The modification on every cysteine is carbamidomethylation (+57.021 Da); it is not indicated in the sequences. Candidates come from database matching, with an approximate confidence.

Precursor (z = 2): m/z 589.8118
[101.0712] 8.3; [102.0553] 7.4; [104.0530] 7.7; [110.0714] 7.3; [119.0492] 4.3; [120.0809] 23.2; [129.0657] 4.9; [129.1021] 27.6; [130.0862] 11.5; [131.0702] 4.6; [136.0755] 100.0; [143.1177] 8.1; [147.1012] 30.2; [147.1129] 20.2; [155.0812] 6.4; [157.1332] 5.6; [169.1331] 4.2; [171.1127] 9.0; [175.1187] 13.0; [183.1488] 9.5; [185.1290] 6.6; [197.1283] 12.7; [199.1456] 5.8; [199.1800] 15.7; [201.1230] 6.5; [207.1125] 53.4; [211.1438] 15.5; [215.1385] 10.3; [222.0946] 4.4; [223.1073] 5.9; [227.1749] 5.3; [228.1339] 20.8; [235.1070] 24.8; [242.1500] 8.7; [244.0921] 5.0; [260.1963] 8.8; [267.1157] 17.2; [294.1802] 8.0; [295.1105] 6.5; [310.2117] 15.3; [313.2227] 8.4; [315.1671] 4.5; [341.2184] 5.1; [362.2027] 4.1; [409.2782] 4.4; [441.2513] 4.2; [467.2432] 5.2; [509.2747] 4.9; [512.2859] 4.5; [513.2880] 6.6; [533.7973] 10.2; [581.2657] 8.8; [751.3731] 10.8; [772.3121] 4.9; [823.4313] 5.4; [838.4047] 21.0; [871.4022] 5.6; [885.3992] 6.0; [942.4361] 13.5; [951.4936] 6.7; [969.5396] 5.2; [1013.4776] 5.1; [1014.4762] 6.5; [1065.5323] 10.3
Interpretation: IGGLSGIYNER
Confidence: 0.99
Formula: C51H83N15O17; Theoretical neutral mass: 1177.6091 Da; Error: -0.1 ppm; Explained intensity: 32%; Cleavages seen: 7 of 10; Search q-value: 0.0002; Precursor neutral mass: 1177.609 Da
Interpreted peaks:
| m/z | ion |
|---|---|
| 102.06 | imm(E) |
| 136.08 | imm(Y) |
| 143.12 | a(2) |
| 171.11 | b(2) |
| 175.12 | y(1) |
| 228.13 | b(3) |
| 313.22 | a(4) |
| 315.17 | int GGLS |
| 341.22 | b(4) |
| 467.24 | y(8)-H2O++ |
| 581.27 | y(4) |
| 751.37 | y(6) |
| 838.40 | y(7) |
| 951.49 | y(8) |
| 1065.53 | y(10) |

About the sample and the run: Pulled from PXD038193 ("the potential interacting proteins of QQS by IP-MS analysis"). The sample originates from Arabidopsis thaliana. Sample details: material: anthers; time: flower stage 12-15; genotype: wild type; extract: anti-FLAG immunoprecipitation. Digestion protease: trypsin. Fragmentation was carried out by HCD, with LTQ as the instrument.